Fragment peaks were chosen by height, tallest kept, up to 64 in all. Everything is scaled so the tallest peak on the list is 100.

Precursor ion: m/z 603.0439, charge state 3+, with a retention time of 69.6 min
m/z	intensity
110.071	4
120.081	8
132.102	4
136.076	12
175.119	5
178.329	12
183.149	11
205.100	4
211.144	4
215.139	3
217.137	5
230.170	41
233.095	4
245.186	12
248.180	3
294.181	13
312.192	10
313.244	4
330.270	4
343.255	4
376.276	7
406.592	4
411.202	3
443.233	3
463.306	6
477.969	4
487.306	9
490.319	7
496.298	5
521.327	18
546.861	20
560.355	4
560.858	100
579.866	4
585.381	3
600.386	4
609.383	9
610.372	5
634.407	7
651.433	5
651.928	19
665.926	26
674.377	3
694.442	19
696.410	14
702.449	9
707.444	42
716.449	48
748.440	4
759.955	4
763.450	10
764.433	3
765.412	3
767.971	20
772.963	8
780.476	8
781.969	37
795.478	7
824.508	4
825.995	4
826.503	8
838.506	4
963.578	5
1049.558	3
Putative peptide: (tmt)-KYLEK(tmt)PITMLL
Reliability: likely
Lower-ranked matches: K(tmt)YLEK(tmt)PITMLL - long shot
The doubt is over which residue is modified.
Protein's organism: Homo sapiens
Neutral mass: 1806.110 Da
What each peak is under the best match:
132.102: y1
136.076: Y immonium
183.149: PI-CO internal
205.100: TM-CO internal
211.144: PI internal
215.139: IT internal
230.170: whole tag
233.095: TM internal
245.186: y2
294.181: PIT-H2O internal
312.192: PIT internal
330.270: a1
443.233: PITM internal
487.306: EK(tmt) internal
521.327: b2
560.858: b5++
600.386: LEK(tmt) internal
609.383: b6++
634.407: b3
665.926: b7++
707.444: b8-H2O++
716.449: b8++
763.450: b4
772.963: b9-H2O++
781.969: b9++
838.506: b10++

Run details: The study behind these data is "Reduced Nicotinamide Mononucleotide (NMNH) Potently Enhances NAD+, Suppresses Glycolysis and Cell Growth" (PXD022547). organism=Homo sapiens. Sample conditions: material: cultured cells. Digestion: trypsin. The instrument in this experiment was Orbitrap Fusion Lumos; ions were fragmented by HCD.